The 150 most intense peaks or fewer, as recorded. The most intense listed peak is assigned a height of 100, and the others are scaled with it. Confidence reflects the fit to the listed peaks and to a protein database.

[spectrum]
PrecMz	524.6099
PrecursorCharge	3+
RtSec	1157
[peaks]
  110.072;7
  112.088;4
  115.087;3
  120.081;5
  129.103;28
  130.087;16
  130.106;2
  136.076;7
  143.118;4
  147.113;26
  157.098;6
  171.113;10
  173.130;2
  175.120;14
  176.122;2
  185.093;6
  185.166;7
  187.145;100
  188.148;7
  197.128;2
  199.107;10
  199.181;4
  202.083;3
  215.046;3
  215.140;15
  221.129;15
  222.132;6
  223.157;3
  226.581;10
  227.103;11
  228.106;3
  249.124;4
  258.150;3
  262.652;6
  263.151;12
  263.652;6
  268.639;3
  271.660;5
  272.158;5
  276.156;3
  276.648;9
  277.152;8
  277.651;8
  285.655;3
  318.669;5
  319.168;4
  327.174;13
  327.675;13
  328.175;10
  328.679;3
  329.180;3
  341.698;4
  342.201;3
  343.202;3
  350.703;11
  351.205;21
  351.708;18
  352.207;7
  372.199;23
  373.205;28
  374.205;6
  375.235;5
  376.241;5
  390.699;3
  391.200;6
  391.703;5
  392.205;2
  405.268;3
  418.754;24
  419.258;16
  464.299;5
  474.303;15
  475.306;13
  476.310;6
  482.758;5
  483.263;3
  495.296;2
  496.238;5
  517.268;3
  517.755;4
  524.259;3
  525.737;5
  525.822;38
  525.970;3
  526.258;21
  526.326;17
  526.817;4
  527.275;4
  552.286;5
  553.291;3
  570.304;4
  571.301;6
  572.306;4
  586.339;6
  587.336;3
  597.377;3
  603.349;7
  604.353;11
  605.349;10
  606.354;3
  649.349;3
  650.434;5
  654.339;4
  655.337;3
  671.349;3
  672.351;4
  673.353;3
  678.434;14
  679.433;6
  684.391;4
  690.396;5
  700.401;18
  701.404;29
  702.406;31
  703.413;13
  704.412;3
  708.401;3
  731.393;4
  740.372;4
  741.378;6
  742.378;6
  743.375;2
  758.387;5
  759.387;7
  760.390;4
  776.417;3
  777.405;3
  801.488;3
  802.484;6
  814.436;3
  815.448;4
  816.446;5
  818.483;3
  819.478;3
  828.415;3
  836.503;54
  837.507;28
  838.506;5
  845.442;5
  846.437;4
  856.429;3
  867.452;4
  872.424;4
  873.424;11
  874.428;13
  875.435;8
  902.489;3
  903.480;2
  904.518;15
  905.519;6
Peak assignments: {"372.199": "b3", "700.401": "y6", "474.303": "y4", "175.120": "y1", "327.174": "b6-18^2+", "350.703": "y6^2+", "276.648": "b5-18^2+", "603.349": "y5", "375.235": "y3", "758.387": "b7", "552.286": "y10^2+", "341.698": "y6-18^2+", "740.372": "b7-18", "112.088": "immonium R-17", "570.304": "b5", "872.424": "b8", "671.349": "b6", "285.655": "b5^2+", "814.436": "y7", "342.201": "y6-18^2+ M+1", "176.122": "y1 M+1"}
Assignment: RTNPTTSNPEVSIR
Assignment confidence: near certain, 99%
PTMs: none
Calculated monoisotopic mass: 1570.8063 Da
Precursor error: +1.0 ppm
Protein: ATP synthase subunit beta, chloroplastic (atpB, P19366)
Location: 2-15
Protein's organism: Arabidopsis thaliana
Precursor neutral mass: 1570.808 Da

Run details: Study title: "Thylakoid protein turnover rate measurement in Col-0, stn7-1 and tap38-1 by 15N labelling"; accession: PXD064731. The analysed material came from Arabidopsis thaliana. Sample conditions: strain: Col-0; genotype: wild type; treatment: 15N metabolic labelling. Cleavage enzyme: trypsin. Which instrument and fragmentation? Orbitrap Exploris 240 and HCD.